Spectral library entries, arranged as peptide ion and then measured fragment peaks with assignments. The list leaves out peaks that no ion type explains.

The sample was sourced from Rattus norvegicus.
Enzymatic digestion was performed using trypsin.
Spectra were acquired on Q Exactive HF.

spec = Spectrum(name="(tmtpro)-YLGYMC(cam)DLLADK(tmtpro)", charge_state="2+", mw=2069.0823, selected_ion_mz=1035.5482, ions=[(305.21, 0.41, "tag ion"), (440.28, 0.30, "a1"), (451.32, 1.00, "y1"), (468.28, 0.82, "b1"), (566.35, 0.38, "y2"), (581.36, 0.49, "b2"), (637.38, 0.85, "y3"), (750.47, 0.33, "y4"), (773.45, 0.23, "a4"), (801.45, 0.52, "b4"), (863.55, 0.36, "y5"), (932.49, 0.15, "b5"), (978.58, 0.16, "y6"), (1138.61, 0.23, "y7")])
How sure: very high

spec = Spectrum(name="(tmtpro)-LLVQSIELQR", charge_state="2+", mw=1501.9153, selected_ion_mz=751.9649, ions=[(175.12, 0.64, "y1"), (305.21, 0.55, "tag ion"), (390.30, 0.33, "a1"), (416.26, 0.44, "y3"), (418.30, 0.93, "b1"), (531.38, 0.59, "b2"), (630.45, 0.58, "b3"), (758.51, 0.32, "b4"), (827.53, 0.18, "b5-H2O"), (845.54, 0.42, "b5"), (873.48, 0.18, "y7"), (972.55, 0.21, "y8"), (1085.63, 1.00, "y9"), (1087.67, 0.42, "b7")])
How sure: very high

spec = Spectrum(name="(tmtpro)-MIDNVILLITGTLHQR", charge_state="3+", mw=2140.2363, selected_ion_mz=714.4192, ions=[(175.12, 0.06, "y1"), (199.18, 0.07, "int. IL-CO"), (227.18, 0.06, "int. IL"), (230.08, 0.04, "int. DN"), (423.21, 0.04, "y3-NH3"), (436.25, 0.09, "b1"), (549.34, 0.09, "b2"), (654.37, 0.05, "y5"), (664.37, 0.19, "b3"), (711.39, 0.34, "y6"), (750.41, 0.04, "a4"), (778.41, 1.00, "b4"), (795.41, 0.05, "y7-NH3"), (812.44, 0.70, "y7"), (849.48, 0.15, "a5"), (877.48, 0.95, "b5"), (908.50, 0.13, "y8-NH3"), (925.52, 0.53, "y8"), (990.56, 0.47, "b6"), (1021.59, 0.06, "y9-NH3"), (1038.61, 0.43, "y9"), (1103.65, 0.18, "b7"), (1151.69, 0.38, "y10"), (1264.77, 0.10, "y11")])
How sure: very high